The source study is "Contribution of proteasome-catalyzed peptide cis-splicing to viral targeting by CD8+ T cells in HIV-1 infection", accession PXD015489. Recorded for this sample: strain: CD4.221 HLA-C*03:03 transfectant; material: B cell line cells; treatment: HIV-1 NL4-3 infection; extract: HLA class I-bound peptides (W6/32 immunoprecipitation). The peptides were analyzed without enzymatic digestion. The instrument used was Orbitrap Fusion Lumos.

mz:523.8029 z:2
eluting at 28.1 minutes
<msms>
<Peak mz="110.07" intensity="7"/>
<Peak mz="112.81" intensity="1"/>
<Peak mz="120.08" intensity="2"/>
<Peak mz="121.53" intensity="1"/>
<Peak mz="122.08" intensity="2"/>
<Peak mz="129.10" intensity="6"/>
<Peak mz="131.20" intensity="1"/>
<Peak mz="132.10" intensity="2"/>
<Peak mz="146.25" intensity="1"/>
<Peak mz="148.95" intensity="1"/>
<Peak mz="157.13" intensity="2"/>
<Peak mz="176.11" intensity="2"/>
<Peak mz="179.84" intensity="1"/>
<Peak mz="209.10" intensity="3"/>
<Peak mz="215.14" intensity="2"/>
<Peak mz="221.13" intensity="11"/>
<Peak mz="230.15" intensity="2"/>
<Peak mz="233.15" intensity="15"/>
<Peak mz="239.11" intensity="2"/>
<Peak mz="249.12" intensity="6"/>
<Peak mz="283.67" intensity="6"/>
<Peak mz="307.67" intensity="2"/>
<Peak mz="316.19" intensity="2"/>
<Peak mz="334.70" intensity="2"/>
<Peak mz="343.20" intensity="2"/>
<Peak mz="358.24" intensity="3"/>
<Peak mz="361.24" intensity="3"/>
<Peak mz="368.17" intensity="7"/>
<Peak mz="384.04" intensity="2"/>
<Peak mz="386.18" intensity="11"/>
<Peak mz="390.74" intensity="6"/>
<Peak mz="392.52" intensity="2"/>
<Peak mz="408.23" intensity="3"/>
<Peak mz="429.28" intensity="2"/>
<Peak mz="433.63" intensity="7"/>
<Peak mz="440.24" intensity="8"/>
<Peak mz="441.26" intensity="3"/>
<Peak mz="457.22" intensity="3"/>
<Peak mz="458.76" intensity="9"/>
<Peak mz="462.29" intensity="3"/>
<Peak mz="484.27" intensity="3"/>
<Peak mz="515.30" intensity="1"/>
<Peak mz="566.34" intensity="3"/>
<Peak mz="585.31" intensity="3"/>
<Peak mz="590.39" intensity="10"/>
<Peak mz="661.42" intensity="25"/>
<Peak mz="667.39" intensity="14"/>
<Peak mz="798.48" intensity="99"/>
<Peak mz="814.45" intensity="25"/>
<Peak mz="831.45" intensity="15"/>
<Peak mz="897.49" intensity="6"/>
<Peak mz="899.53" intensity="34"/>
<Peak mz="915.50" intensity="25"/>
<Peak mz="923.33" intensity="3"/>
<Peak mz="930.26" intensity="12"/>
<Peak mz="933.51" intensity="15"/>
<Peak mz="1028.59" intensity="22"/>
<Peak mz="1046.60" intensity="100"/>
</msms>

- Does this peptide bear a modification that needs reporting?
  No modifications to list.

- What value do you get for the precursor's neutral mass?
  1045.591 Da, i.e. (m/z − 1.00728) × 2.

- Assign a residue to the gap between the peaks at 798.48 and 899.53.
  The two peaks differ by 101.05; this matches threonine (T), residue mass 101.05.

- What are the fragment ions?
  - 132.10: y1
- 233.15: y2
- 361.24: y3
- 462.29: y4
- 590.39: y5
- 661.42: y6
- 798.48: y7
- 899.53: y8
- 249.12: b2
- 386.18: b3
- 457.22: b4
- 585.31: b5
- 814.45: b7
- 915.50: b8
- 215.14: y2-H2O
- 390.74: y7-H2O++
- 441.26: y8-H2O++
- 368.17: b3-H2O
- 897.49: b8-H2O
- 221.13: a2
- 1046.60: parent
- 209.10: int. HA
- 230.15: int. KT
- 239.11: int. TH
- 358.24: int. KTK
- 429.28: int. AKTK
- 110.07: imm H
- 120.08: imm F

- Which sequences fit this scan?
  #1 FTHAKTKTL - 99%

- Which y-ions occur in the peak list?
  y1, y2, y3, y4, y5, y6, y7 and y8.

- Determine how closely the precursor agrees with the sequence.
  theoretical_mz=523.8033; error=-0.7 ppm.

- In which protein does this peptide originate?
  Guanylate-binding protein 7 (GBP7, Q8N8V2), residues 273 to 281 (not unique: other genes encoding it, 1).